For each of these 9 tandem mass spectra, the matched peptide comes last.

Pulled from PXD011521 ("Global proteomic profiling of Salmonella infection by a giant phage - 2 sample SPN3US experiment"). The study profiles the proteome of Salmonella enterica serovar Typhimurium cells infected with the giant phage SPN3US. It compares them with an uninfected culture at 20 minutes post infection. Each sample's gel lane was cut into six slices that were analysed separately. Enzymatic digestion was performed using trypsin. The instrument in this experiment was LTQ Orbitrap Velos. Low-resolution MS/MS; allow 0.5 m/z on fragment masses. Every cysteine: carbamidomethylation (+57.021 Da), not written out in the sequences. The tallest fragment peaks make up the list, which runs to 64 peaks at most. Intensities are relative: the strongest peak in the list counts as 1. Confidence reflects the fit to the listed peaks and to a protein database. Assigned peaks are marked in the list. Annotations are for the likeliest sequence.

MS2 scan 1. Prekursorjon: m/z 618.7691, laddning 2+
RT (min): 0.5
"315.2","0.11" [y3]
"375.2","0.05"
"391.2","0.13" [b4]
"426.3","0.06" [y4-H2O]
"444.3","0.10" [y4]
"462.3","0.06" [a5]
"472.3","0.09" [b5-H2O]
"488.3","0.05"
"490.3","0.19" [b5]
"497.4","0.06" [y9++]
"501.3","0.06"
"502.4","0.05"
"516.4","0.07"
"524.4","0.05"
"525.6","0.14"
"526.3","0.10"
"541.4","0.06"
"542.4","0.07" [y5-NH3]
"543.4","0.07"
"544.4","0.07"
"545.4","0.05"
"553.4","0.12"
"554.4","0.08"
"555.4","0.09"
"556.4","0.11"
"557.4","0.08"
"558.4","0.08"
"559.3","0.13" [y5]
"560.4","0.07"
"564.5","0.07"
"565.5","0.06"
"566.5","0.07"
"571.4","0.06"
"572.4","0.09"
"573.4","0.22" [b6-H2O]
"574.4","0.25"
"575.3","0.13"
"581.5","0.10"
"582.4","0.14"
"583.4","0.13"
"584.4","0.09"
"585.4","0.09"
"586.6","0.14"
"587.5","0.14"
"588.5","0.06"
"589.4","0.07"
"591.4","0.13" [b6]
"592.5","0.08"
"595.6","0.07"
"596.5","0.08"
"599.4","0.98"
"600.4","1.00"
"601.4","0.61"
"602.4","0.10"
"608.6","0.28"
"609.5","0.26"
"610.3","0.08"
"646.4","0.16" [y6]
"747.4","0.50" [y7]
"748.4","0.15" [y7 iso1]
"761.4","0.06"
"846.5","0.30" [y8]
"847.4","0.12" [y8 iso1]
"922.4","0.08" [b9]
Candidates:
  DAGM(ox)VTSDEPAK - near certain, 99%

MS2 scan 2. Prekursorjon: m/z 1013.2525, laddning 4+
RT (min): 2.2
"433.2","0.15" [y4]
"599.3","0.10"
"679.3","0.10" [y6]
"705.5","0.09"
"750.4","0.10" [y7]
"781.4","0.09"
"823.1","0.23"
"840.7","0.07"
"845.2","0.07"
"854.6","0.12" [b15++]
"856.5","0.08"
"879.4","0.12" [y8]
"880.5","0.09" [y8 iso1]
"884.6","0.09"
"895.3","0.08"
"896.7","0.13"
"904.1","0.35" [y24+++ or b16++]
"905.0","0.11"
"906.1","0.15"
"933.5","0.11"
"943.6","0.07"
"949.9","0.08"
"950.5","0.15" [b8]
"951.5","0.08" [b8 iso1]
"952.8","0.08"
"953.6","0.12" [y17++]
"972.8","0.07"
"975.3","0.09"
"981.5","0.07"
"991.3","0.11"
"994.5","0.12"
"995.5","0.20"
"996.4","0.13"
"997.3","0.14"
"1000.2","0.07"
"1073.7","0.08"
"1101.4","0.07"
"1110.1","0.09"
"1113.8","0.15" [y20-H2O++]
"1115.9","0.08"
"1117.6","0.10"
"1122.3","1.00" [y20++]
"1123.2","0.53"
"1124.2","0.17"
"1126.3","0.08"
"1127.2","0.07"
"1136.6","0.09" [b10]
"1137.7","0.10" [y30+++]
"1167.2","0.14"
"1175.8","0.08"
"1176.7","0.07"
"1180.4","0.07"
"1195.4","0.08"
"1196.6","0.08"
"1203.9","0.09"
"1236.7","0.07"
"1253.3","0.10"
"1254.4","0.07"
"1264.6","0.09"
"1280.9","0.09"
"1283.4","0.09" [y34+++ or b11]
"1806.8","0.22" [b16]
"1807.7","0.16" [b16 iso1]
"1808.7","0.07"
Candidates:
  TTLLNPYFGEFGGM(ox)YVPQILM(ox)PALSRLEEAFVSAQK - very likely, 90%

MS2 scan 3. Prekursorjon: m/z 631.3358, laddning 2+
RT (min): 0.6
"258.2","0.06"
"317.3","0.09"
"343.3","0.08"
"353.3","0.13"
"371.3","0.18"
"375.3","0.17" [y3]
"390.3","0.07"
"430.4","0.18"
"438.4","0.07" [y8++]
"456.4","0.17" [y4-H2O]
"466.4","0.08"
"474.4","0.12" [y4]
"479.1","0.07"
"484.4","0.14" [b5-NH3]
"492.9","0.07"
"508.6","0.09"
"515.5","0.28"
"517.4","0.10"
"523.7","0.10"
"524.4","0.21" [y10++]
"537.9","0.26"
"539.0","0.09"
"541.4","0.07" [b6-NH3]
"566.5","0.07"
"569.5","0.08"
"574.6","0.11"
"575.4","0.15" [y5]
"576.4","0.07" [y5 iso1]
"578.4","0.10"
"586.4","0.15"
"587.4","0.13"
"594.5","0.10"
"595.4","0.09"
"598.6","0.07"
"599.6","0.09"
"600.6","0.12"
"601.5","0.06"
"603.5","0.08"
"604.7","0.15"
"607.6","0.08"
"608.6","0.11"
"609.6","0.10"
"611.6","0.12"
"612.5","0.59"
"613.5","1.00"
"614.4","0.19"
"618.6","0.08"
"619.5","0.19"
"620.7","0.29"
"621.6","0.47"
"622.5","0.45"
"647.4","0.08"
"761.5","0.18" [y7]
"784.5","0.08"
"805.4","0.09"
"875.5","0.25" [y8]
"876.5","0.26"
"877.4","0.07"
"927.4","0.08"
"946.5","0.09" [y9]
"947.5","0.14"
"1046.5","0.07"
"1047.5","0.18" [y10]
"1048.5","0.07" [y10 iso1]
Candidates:
  ITTANGETVSLR - near certain, 99%

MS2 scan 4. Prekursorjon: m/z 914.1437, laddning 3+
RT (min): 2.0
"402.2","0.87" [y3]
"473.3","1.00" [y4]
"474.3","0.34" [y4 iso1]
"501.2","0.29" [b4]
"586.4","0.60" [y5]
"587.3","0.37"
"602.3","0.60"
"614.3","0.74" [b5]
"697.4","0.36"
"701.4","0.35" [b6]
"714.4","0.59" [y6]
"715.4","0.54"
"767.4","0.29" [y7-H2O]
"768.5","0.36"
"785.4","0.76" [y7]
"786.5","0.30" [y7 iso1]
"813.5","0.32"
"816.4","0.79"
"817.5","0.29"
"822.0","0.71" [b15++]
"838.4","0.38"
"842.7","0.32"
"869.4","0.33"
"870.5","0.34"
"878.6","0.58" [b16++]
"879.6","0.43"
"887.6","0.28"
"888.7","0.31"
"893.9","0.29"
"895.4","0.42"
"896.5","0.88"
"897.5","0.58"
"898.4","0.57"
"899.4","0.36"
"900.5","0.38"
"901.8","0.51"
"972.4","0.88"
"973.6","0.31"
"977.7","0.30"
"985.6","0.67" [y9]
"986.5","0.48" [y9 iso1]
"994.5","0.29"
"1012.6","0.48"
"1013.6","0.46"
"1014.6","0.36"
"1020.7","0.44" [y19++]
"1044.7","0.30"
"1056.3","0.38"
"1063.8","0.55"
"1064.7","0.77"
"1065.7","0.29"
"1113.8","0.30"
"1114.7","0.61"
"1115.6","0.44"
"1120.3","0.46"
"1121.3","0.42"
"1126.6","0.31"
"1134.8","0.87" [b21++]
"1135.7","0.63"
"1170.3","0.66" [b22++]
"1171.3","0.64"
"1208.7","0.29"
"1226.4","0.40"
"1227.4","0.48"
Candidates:
  DAWQLSSQNSEIGLLLAEAQIALNR - very likely, 90%

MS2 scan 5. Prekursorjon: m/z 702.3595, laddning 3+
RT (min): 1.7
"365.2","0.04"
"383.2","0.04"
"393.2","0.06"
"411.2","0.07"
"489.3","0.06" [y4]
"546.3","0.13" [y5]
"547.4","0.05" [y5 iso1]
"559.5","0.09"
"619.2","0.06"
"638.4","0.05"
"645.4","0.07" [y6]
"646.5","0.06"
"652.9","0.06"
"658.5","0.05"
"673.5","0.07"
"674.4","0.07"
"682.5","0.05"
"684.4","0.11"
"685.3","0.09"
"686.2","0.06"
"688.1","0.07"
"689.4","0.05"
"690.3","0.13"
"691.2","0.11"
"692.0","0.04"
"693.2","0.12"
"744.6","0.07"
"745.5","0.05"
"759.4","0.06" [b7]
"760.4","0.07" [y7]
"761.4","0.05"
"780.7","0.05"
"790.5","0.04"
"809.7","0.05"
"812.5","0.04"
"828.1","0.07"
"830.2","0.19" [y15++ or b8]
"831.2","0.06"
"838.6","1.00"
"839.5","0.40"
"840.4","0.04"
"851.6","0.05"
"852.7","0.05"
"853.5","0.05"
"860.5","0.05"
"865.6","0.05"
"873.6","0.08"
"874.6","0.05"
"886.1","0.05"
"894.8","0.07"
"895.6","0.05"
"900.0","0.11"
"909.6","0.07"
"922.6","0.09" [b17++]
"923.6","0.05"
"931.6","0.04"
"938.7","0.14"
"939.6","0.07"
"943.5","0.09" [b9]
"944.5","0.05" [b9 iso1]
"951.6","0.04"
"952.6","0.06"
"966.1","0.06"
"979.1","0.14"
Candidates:
  MTITQLAALTDWDVGNISR - very likely, 90%

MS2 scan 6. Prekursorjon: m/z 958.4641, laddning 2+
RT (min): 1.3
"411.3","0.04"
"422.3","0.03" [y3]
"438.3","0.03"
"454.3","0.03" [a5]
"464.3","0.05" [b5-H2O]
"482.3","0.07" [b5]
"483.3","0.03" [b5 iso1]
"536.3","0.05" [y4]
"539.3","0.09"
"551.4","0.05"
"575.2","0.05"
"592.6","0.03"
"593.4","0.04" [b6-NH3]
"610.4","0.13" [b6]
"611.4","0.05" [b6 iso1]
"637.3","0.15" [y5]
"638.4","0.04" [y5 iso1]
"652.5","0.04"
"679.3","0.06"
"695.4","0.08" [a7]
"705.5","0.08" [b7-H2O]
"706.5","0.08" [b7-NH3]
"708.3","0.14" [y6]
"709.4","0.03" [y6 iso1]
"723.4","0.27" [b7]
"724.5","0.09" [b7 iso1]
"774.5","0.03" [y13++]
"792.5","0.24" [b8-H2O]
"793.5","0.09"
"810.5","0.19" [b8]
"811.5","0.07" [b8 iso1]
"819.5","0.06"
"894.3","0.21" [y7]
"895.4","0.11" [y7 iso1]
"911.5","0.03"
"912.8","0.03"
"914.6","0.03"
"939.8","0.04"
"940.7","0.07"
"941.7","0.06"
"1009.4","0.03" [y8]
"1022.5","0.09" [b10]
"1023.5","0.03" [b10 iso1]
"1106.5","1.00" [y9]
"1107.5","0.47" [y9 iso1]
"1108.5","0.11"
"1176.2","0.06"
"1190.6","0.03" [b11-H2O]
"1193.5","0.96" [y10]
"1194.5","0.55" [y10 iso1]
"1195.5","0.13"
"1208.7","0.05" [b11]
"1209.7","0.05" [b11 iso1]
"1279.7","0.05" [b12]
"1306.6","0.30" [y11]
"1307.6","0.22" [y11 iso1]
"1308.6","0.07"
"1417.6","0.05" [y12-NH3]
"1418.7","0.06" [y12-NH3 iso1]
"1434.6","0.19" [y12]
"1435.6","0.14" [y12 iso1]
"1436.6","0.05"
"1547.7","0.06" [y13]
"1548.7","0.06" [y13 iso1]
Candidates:
  APSLLQLSPDWATNSCR - near certain, 99%

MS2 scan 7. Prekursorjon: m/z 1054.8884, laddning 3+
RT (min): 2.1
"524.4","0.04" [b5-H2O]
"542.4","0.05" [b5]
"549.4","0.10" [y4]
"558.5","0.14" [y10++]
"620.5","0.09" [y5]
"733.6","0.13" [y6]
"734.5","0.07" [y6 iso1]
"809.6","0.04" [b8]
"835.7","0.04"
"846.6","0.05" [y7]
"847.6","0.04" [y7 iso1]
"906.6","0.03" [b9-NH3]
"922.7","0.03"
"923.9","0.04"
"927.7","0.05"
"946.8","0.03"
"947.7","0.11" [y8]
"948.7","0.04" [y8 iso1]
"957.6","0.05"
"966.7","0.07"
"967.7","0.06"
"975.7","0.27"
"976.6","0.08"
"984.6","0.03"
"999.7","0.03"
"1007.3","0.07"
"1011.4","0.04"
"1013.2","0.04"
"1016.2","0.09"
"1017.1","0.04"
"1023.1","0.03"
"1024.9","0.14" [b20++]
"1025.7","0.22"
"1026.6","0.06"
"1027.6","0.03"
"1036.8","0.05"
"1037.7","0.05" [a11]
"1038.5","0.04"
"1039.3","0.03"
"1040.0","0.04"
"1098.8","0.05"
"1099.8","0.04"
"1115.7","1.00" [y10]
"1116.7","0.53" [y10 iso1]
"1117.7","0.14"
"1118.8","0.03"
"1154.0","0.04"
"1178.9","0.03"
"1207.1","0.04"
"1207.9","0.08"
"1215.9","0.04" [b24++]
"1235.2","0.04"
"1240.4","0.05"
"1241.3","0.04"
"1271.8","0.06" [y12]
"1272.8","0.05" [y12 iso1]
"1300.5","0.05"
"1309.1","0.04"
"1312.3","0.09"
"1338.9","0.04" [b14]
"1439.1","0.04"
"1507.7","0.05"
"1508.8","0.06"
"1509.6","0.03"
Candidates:
  LLLTTPGINAASGEYENFGVPATILANFLR - very likely, 90%

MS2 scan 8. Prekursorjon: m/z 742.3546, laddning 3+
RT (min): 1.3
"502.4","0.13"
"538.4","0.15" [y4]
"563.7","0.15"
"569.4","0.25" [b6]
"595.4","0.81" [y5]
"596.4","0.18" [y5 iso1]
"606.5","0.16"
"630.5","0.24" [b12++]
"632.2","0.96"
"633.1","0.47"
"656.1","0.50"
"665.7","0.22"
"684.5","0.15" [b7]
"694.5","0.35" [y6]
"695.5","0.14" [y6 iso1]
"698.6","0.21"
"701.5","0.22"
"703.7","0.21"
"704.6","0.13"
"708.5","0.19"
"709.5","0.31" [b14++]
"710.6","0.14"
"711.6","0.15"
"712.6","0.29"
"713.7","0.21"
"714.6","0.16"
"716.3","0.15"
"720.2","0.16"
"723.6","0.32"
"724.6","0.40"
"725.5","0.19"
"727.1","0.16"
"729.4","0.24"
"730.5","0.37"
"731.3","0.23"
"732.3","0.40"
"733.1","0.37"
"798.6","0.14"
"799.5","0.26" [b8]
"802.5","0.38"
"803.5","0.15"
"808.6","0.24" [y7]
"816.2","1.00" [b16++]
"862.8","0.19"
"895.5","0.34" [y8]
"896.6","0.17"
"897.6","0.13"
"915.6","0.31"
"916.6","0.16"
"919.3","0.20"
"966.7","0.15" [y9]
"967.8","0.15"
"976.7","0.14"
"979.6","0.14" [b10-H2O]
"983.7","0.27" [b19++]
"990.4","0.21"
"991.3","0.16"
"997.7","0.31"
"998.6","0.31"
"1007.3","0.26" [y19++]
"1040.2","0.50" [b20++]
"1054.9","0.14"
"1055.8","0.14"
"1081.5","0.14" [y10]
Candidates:
  IVADGIDDPTFDASNVGDYLK - near certain, 99%

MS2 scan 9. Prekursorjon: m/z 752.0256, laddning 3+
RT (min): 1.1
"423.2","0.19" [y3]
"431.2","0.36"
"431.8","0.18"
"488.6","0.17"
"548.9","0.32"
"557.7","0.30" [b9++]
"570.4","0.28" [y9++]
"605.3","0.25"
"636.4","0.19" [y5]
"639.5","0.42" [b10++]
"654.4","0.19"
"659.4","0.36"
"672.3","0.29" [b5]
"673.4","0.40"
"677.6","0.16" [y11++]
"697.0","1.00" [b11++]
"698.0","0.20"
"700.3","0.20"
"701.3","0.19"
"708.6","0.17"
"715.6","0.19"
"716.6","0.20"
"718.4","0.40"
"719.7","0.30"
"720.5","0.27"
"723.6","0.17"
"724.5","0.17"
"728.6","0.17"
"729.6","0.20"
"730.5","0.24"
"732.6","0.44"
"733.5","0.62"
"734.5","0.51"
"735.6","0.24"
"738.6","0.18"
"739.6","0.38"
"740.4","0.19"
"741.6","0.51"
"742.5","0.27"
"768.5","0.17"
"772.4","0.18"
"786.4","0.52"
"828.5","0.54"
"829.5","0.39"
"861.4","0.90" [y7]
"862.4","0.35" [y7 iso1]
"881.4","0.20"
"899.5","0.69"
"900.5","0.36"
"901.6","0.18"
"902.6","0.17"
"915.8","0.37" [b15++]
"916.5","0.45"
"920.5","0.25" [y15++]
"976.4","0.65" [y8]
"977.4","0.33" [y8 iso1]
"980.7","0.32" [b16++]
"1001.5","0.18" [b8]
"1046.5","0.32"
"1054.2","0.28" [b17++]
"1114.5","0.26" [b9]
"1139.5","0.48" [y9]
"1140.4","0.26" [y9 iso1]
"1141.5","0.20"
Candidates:
  LYHEEEVTLYDPQNVEFK as its M+1 isotope - very likely, 90%